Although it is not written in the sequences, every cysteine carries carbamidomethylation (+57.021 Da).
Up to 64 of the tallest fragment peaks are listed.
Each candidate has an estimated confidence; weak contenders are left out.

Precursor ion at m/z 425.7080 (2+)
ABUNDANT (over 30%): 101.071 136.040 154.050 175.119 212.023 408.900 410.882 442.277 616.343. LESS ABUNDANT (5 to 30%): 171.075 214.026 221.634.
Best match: SM[Oxidation]SSPVAR, 0.90
PTMs: oxidation on M2 | Elemental formula: C33H59N11O13S | Error: -0.0 ppm | Matched intensity: 27% | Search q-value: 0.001 | Protein's organism: Streptococcus pneumoniae | Precursor neutral mass: 849.401 Da | Order taken from the database: S1-M2, P5-A7
Matched peaks:
171.075	b2-64
175.119	y1
442.277	y4
616.343	y6

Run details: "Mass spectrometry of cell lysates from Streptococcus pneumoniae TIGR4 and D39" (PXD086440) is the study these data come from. Organisms in this study: Streptococcus pneumoniae TIGR4 and Streptococcus pneumoniae D39. Cleaved with trypsin. MS/MS acquired on Q Exactive HF.